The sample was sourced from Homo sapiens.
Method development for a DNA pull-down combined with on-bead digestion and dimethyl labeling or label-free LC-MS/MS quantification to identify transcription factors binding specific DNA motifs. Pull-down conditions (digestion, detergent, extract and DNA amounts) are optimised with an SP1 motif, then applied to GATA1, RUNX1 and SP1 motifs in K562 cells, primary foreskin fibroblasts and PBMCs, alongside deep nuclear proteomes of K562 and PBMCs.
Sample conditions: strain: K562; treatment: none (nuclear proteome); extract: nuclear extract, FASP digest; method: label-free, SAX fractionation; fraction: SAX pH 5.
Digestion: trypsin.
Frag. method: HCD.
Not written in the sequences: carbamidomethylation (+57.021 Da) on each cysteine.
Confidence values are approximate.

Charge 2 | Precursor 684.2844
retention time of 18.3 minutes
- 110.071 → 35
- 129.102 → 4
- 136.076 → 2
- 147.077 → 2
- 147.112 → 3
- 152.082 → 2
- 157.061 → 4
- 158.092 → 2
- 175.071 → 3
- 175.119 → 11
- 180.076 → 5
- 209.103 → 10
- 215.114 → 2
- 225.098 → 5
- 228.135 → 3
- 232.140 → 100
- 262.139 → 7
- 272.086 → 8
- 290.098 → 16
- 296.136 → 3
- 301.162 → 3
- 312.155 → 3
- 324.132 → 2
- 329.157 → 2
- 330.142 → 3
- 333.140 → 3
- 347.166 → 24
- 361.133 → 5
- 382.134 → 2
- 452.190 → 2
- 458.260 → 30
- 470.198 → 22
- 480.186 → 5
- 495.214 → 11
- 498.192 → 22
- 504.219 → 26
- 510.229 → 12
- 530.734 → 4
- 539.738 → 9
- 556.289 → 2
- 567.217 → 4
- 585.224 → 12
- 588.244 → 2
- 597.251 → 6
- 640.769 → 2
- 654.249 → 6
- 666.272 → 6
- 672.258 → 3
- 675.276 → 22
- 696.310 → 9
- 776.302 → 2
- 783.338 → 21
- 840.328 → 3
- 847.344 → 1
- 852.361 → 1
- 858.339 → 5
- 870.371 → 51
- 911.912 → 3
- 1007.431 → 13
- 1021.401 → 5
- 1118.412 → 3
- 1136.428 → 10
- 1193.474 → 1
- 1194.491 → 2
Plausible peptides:
#1 SSDAHSSWYN[+0.9840]GR	0.99
PTMs: deamidation on N10
Protein's organism: Homo sapiens
Residues whose order the peaks leave open: none
Matched peaks: y_1 (175.119) | y_2 (232.140) | y_3 (347.166) | y_4 (510.229) | y_5 (696.310) | y_6 (783.338) | y_7 (870.371) | y_8 (1007.431) | y_8^2+ (504.219) | y_9^2+ (539.738) | y_10^2+ (597.251) | y_11^2+ (640.769) | b_2 (175.071) | b_3 (290.098) | b_4 (361.133) | b_5 (498.192) | b_6 (585.224) | b_7 (672.258) | b_8 (858.339) | b_9 (1021.401) | b_10 (1136.428) | y_1-17 (158.092) | y_2-17 (215.114) | y_3-18 (329.157) | y_3-17 (330.142) | y_7-18 (852.361) | y_8-18^2+ (495.214) | y_9-18^2+ (530.734) | y_10-18^2+ (588.244) | b_2-18 (157.061) | b_3-18 (272.086) | b_5-18 (480.186) | b_6-18 (567.217) | b_7-18 (654.249) | b_8-18 (840.328) | b_10-18 (1118.412) | a_2 (147.077) | a_4 (333.140) | a_5 (470.198) | precursor-18^2+ (675.276) | AH internal (209.103) | HS internal (225.098) | AHS internal (296.136) | DAH internal (324.132) | imm H (110.071) | imm Y (136.076)